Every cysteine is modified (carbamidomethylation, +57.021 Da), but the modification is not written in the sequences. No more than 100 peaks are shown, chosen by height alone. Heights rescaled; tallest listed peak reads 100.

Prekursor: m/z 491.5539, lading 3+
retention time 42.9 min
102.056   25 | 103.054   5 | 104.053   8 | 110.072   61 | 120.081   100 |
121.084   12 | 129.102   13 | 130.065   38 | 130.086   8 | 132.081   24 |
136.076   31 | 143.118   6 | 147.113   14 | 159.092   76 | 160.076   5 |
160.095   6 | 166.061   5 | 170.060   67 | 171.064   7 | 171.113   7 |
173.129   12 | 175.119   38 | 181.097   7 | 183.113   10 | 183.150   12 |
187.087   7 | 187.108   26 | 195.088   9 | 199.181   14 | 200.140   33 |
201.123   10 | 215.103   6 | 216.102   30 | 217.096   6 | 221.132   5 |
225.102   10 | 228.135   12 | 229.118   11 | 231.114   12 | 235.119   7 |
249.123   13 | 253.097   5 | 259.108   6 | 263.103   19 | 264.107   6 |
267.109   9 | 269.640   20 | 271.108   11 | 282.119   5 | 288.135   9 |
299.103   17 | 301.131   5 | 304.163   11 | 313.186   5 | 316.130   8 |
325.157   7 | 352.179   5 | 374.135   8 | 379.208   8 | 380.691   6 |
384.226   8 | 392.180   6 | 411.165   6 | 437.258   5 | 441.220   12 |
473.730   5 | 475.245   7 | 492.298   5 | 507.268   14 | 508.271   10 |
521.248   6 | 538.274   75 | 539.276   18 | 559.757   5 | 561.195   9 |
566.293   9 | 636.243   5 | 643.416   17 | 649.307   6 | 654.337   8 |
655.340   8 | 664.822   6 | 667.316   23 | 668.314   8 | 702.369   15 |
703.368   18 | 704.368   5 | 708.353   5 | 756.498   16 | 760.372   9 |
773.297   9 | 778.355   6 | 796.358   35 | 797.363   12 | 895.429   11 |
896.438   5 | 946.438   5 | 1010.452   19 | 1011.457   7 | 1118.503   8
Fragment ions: y1 175.119, y2 304.163, y3 441.220, y4 538.274, y4++ 269.640, y5 667.316, y6 796.358, y7 895.429, y8 1010.452, b2 316.130, y4-NH3 521.248, y5-H2O 649.307, y5-H2O++ 325.157, y6-H2O 778.355, a2 288.135, immonium E 102.056, immonium H 110.072, immonium F 120.081, immonium W 159.092, immonium F isotope 121.084, immonium W isotope 160.095, y4 isotope 539.276, y5 isotope 668.314, y6 isotope 797.363, y7 isotope 896.438, y8 isotope 1011.457
Sequences that fit: {"WEFDVEEPHER": "99%"}
Intensity explained: 43%
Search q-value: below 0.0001
Neutral mass: 1471.640 Da
Residues the ladder does not order: W1-E2
Further peaks fit a co-eluting peptide: HGIAQFINLYHR, 3+, precursor 490.27. Ions: b2 195.088, b4 379.208, y3 475.245, b5 507.268, b6 654.337, y5 702.369

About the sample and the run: The protease used was trypsin. MS/MS fragmentation: HCD.